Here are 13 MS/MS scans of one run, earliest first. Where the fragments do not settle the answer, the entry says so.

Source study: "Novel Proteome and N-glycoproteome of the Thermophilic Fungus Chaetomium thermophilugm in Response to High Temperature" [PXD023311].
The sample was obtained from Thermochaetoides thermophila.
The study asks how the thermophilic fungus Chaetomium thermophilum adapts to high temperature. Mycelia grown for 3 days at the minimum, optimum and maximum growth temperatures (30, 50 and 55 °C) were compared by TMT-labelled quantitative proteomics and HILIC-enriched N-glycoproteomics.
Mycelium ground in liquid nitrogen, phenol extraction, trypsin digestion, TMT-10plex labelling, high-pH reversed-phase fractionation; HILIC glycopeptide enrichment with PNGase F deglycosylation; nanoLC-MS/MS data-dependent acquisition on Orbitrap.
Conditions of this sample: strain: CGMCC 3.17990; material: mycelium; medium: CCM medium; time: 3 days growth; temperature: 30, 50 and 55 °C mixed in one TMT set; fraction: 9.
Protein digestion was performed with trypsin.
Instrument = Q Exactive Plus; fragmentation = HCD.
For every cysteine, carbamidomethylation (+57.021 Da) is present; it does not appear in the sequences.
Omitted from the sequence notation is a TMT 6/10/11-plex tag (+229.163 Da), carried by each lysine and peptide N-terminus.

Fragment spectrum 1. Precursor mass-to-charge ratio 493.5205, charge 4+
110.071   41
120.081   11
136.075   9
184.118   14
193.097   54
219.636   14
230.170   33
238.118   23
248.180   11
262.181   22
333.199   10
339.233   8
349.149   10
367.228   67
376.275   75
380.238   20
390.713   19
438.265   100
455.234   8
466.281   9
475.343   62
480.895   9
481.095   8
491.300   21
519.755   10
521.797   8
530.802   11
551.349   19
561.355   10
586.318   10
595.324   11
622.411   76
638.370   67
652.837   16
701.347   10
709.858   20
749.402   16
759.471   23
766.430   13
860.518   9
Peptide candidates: {"HALNDEEATHFVK as its M+2 isotope": "almost certain, 99%"}
Monoisotopic mass: 1968.0471 Da
Neutral mass: 1970.053 Da (M+2 peak)
Matched peaks: 376.275 (y1), 475.343 (y2), 622.411 (y3), 759.471 (y4), 380.238 (y4(2+)), 860.518 (y5), 466.281 (y6(2+)), 530.802 (y7(2+)), 595.324 (y8(2+)), 652.837 (y9(2+)), 709.858 (y10(2+)), 367.228 (b1), 184.118 (b1(2+)), 438.265 (b2), 219.636 (b2(2+)), 551.349 (b3), 333.199 (b4(2+)), 390.713 (b5(2+)), 455.234 (b6(2+)), 519.755 (b7(2+)), 521.797 (y7-H2O(2+)), 586.318 (y8-H2O(2+)), 701.347 (y10-NH3(2+)), 339.233 (a1), 110.071 (immonium H), 120.081 (immonium F), 230.170 (cleaved tag)

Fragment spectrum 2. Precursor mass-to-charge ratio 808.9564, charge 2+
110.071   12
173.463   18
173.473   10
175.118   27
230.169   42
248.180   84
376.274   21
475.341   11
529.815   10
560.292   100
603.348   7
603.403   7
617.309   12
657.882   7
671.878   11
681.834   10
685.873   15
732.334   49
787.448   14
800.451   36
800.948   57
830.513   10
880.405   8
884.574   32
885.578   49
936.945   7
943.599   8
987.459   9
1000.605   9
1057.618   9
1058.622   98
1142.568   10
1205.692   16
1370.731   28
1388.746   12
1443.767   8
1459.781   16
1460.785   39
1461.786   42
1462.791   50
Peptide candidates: {"GSQDDPALQVK as its M+1 isotope": "more likely than not, 80%"}
Neutral mass: 1615.898 Da (M+1 peak)
Matched peaks: 376.274 (y1), 475.341 (y2), 603.403 (y3), 884.574 (y6), 617.309 (b4), 732.334 (b5), 230.169 (cleaved tag), 885.578 (y6 13C)

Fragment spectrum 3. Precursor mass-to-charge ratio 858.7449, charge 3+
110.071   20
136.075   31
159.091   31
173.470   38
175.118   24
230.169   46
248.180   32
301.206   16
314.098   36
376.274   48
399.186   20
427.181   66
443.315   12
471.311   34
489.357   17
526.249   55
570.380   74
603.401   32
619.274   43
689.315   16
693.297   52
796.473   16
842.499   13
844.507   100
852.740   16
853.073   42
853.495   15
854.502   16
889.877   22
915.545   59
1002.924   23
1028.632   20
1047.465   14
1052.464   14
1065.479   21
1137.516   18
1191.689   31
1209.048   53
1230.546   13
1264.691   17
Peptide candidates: no confident match
Neutral mass: 2573.213 Da

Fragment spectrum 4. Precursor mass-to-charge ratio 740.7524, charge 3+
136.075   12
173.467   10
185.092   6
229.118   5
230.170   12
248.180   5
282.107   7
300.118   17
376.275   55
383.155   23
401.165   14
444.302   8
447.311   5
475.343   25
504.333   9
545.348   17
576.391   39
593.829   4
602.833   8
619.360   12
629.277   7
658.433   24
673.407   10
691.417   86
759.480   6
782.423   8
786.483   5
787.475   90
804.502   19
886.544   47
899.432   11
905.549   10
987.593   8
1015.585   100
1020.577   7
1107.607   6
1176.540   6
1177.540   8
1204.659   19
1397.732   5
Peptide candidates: {"TITLEVEPSDTIDTVK as its M+1 isotope": "almost certain, 99%"}
Monoisotopic mass: 2218.2350 Da
Neutral mass: 2219.235 Da (M+1 peak)
Matched peaks: 376.275 (y1), 475.343 (y2), 576.391 (y3), 691.417 (y4), 804.502 (y5), 905.549 (y6), 1020.577 (y7), 1107.607 (y8), 1204.659 (y9), 602.833 (y9(2+)), 444.302 (b2), 545.348 (b3), 658.433 (b4), 787.475 (b5), 886.544 (b6), 1015.585 (b7), 673.407 (y4-H2O), 786.483 (y5-H2O), 593.829 (y9-H2O(2+)), 1397.732 (b11-H2O), 759.480 (a5), 987.593 (a7), 185.092 (internal PS), 229.118 (internal EV), 282.107 (internal PSD-H2O), 300.118 (internal PSD), 401.165 (internal PSDT), 629.277 (internal PSDTID), 230.170 (cleaved tag)

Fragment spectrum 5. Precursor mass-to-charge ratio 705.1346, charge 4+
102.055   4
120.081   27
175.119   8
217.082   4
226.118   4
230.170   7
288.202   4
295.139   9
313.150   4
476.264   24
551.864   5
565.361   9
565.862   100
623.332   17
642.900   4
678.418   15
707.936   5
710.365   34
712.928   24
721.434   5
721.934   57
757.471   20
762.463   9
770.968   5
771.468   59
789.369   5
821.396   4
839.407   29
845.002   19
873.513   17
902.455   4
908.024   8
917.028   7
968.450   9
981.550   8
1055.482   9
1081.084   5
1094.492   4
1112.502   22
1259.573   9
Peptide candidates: {"ETVTLKP[Oxidation]GASVFGSEESFGMIR as its M+1 isotope": "highly likely, 90%"}
Monoisotopic mass: 2815.4832 Da
Neutral mass: 2816.509 Da (M+1 peak)
Matched peaks: 175.119 (y1), 288.202 (y2), 476.264 (y4), 623.332 (y5), 710.365 (y6), 839.407 (y7), 968.450 (y8), 1055.482 (y9), 1112.502 (y10), 1259.573 (y11), 565.862 (b6(2+)), 821.396 (y7-H2O), 1094.492 (y10-H2O), 217.082 (internal SE), 102.055 (immonium E), 120.081 (immonium F), 230.170 (cleaved tag)

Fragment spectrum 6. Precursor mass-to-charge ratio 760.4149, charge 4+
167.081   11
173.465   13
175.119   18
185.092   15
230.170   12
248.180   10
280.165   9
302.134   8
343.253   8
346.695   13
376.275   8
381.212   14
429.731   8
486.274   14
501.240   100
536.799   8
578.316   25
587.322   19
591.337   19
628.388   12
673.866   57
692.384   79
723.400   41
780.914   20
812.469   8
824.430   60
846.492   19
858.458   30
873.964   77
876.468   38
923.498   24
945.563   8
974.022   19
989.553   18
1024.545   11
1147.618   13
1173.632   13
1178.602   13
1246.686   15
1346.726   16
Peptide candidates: {"M[Oxidation]TITPSLTTVVSDVPYLKDPNDR as its M+2 isotope": "almost certain, 99%"}
Monoisotopic mass: 3035.6255 Da
Neutral mass: 3037.630 Da (M+2 peak)
Matched peaks: 175.119 (y1), 501.240 (y4), 1346.726 (y9), 673.866 (y9(2+)), 723.400 (y10(2+)), 780.914 (y11(2+)), 824.430 (y12(2+)), 873.964 (y13(2+)), 923.498 (y14(2+)), 974.022 (y15(2+)), 1024.545 (y16(2+)), 591.337 (b3), 692.384 (b4), 876.468 (b6), 989.553 (b7), 628.388 (b4-CH4SO), 812.469 (b6-CH4SO), 858.458 (b6-H2O), 1173.632 (b9-H2O), 167.081 (internal PS-H2O), 185.092 (internal PS), 302.134 (internal VSD), 846.492 (internal PYLKD), 230.170 (cleaved tag)

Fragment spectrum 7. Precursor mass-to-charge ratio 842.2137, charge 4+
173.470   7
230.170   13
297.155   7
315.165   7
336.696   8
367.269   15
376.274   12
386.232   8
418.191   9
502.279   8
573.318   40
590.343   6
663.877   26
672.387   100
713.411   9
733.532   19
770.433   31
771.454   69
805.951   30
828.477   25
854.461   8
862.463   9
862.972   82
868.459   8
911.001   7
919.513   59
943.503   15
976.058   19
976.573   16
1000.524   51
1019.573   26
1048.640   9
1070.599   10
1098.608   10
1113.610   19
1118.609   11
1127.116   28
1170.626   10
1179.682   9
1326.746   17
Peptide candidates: {"GQSAVVGN[Deamidated]GLGGTSLINANVFMEADKK": "almost certain, 99%"}
Monoisotopic mass: 3364.8269 Da
Precursor mass error: -0.4 ppm
Neutral mass: 3364.826 Da
Matched peaks: 376.274 (y1), 733.532 (y2), 367.269 (y2(2+)), 1048.640 (y5), 1179.682 (y6), 590.343 (y6(2+)), 1326.746 (y7), 663.877 (y7(2+)), 713.411 (y8(2+)), 770.433 (y9(2+)), 805.951 (y10(2+)), 862.972 (y11(2+)), 919.513 (y12(2+)), 976.058 (y13(2+)), 1019.573 (y14(2+)), 1098.608 (y16(2+)), 1127.116 (y17(2+)), 502.279 (b3), 573.318 (b4), 672.387 (b5), 771.454 (b6), 828.477 (b7), 943.503 (b8), 1000.524 (b9), 1113.610 (b10), 1170.626 (b11), 854.461 (y11-NH3(2+)), 911.001 (y12-NH3(2+)), 1118.609 (y17-NH3(2+)), 230.170 (cleaved tag)

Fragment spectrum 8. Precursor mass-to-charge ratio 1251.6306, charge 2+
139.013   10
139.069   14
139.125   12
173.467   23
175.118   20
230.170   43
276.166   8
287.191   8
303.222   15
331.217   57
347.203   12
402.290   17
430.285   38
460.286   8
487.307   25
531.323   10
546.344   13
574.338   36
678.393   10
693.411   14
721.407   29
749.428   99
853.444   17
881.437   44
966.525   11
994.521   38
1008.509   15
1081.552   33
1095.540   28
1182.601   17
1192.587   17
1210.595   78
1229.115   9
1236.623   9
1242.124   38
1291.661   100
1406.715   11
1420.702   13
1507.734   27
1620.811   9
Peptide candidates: {"TVGSFCLSEPVSGSDAFALATR as its M+1 isotope": "almost certain, 99%"}
Monoisotopic mass: 2500.2471 Da
Neutral mass: 2501.247 Da (M+1 peak)
Matched peaks: 175.118 (y1), 276.166 (y2), 347.203 (y3), 460.286 (y4), 531.323 (y5), 678.393 (y6), 749.428 (y7), 1008.509 (y10), 1095.540 (y11), 1291.661 (y13), 1420.702 (y14), 1507.734 (y15), 1620.811 (y16), 331.217 (b1), 430.285 (b2), 487.307 (b3), 574.338 (b4), 721.407 (b5), 881.437 (b6), 994.521 (b7), 1081.552 (b8), 1210.595 (b9), 1406.715 (b11), 1192.587 (b9-H2O), 303.222 (a1), 402.290 (a2), 546.344 (a4), 693.411 (a5), 853.444 (a6), 966.525 (a7), 1182.601 (a9), 1242.124 (p-H2O(2+)), 230.170 (cleaved tag)

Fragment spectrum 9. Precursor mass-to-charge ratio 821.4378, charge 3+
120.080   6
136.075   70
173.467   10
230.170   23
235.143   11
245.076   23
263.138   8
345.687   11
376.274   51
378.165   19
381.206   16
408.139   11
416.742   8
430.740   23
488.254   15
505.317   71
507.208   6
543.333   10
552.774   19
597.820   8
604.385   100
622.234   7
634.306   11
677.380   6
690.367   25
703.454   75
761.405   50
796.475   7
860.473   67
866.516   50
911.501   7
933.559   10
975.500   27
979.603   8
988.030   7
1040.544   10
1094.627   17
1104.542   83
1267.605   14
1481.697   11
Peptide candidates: {"LEAM[Oxidation]AVDEYVDLYVVEK as its M+2 isotope": "almost certain, 99%"}
Monoisotopic mass: 2459.2911 Da
Neutral mass: 2461.292 Da (M+2 peak)
Matched peaks: 376.274 (y1), 505.317 (y2), 604.385 (y3), 703.454 (y4), 866.516 (y5), 979.603 (y6), 1094.627 (y7), 543.333 (b3), 690.367 (b4), 761.405 (b5), 860.473 (b6), 975.500 (b7), 1104.542 (b8), 1267.605 (b9), 1481.697 (b11), 796.475 (b6-CH4SO), 911.501 (b7-CH4SO), 1040.544 (b8-CH4SO), 235.143 (internal YV-CO), 245.076 (internal DE), 263.138 (internal YV), 378.165 (internal YVD), 408.139 (internal DEY), 507.208 (internal VDEY), 136.075 (immonium Y), 230.170 (cleaved tag)

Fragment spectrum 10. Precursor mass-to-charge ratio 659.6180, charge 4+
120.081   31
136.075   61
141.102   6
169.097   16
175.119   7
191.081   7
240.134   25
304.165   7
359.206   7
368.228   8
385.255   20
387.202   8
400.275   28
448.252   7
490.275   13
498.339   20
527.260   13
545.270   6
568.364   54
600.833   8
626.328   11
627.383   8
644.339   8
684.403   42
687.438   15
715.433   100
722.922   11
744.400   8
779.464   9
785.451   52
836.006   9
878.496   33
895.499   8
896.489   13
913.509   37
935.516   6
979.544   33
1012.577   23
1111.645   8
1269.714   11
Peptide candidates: {"GIPAFYTPAAFGTVVQTGELPLR as its M+1 isotope": "almost certain, 99%"}
Monoisotopic mass: 2633.4420 Da
Neutral mass: 2634.443 Da (M+1 peak)
Matched peaks: 175.119 (y1), 385.255 (y3), 498.339 (y4), 627.383 (y5), 684.403 (y6), 785.451 (y7), 913.509 (y8), 1012.577 (y9), 1111.645 (y10), 1269.714 (y12), 400.275 (b2), 568.364 (b4), 715.433 (b5), 878.496 (b6), 979.544 (b7), 368.228 (y3-NH3), 895.499 (y8-H2O), 896.489 (y8-NH3), 448.252 (y8-H2O(2+)), 687.438 (a5), 141.102 (internal PA-CO), 169.097 (internal PA), 240.134 (internal PAA), 387.202 (internal PAAF), 545.270 (internal PAAFGT), 120.081 (immonium F), 136.075 (immonium Y)

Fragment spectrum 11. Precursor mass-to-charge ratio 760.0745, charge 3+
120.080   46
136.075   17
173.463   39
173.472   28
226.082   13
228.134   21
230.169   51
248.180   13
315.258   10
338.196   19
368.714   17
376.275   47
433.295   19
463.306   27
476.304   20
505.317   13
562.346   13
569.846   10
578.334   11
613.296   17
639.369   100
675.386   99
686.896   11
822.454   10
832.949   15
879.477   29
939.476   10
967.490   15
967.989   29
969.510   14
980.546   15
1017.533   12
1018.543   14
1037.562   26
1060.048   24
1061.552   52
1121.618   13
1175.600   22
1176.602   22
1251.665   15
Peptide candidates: {"FVYPPFGVDFGFPDKS as its M+1 isotope": "almost certain, 99%"}
Monoisotopic mass: 2276.1923 Da
Neutral mass: 2277.202 Da (M+1 peak)
Matched peaks: 463.306 (y2), 578.334 (y3), 675.386 (y4), 338.196 (y4(2+)), 822.454 (y5), 879.477 (y6), 476.304 (b2), 639.369 (b3), 980.546 (b6), 1037.562 (b7), 1251.665 (b9), 613.296 (internal PPFGVD), 120.080 (immonium F), 136.075 (immonium Y), 230.169 (cleaved tag)

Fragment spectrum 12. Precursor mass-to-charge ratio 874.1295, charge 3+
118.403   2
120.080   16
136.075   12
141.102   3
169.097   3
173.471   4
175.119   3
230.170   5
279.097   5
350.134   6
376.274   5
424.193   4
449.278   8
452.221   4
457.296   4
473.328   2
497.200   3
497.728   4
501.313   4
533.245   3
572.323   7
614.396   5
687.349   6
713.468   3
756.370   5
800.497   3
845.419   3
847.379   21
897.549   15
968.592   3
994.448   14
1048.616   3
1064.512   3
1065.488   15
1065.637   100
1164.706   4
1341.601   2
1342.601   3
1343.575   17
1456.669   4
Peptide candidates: {"NLN[Deamidated]NCFAYDLVPAPSVLAAALR as its M+1 isotope": "highly likely, 85%"}
Monoisotopic mass: 2618.3729 Da
Neutral mass: 2619.367 Da (M+1 peak)
Matched peaks: 175.119 (y1), 501.313 (y5), 614.396 (y6), 713.468 (y7), 800.497 (y8), 897.549 (y9), 449.278 (y9(2+)), 968.592 (y10), 1065.637 (y11), 1164.706 (y12), 457.296 (b2), 572.323 (b3), 1342.601 (b9), 1048.616 (y11-NH3), 141.102 (internal PA-CO), 169.097 (internal PA), 279.097 (internal YD), 350.134 (internal AYD), 497.200 (internal FAYD), 120.080 (immonium F), 136.075 (immonium Y), 230.170 (cleaved tag)

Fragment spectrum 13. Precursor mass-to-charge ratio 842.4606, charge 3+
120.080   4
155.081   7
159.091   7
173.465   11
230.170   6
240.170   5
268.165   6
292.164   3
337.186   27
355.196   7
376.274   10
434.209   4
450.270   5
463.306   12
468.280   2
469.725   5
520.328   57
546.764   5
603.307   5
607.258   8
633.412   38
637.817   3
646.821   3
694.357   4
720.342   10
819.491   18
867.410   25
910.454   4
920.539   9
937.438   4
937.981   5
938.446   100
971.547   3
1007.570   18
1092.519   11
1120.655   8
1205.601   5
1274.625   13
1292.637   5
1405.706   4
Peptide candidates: {"CTDIFAPGLSILSTWIGSK as its M+1 isotope": "highly likely, 90%"}
Monoisotopic mass: 2523.3813 Da
Neutral mass: 2524.360 Da (M+1 peak)
Matched peaks: 376.274 (y1), 463.306 (y2), 520.328 (y3), 633.412 (y4), 819.491 (y5), 920.539 (y6), 1007.570 (y7), 1120.655 (y8), 268.165 (internal PGL), 355.196 (internal PGLS), 468.280 (internal PGLSI), 120.080 (immonium F), 159.091 (immonium W), 230.170 (cleaved tag)